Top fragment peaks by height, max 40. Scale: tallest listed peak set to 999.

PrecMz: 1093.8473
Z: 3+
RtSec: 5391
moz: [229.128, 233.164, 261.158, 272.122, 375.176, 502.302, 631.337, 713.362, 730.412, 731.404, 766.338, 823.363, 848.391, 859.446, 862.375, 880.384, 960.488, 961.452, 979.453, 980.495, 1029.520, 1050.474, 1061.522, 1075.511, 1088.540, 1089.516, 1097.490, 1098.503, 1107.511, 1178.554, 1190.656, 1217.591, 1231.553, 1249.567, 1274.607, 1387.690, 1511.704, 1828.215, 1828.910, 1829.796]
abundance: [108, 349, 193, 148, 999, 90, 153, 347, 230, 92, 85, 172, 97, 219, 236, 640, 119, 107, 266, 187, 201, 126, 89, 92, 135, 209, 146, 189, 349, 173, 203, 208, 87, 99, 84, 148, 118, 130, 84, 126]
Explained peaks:
  766.338 y7
  823.363 y8
  880.384 y9
  979.453 y10
  1050.474 y11
  1107.511 y12
  1178.554 y13
  1249.567 y14
  261.158 b2
  502.302 b4
  631.337 b5
  730.412 b6
  859.446 b7
  960.488 b8
  1088.540 b9
  1217.591 b10
  1274.607 b11
  1387.690 b12
  375.176 y2-18
  862.375 y9-18
  961.452 y10-18
  1089.516 y12-18
  1231.553 y14-18
  233.164 a2
  272.122 int(AEA)
Matches:
  FLLQEVETQEGLGDAEAEAAAGAVGGGGTSAW(diox)R [80%]
  something else [20%]
Observed mass: 3278.520 Da

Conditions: The sample is from Homo sapiens. Recorded for this sample: strain: HEK293; material: cell lysate; extract: GFP-Trap affinity pull-down. Proteins were proteolysed with trypsin. Instrument and fragmentation method: Q Exactive HF-X, HCD.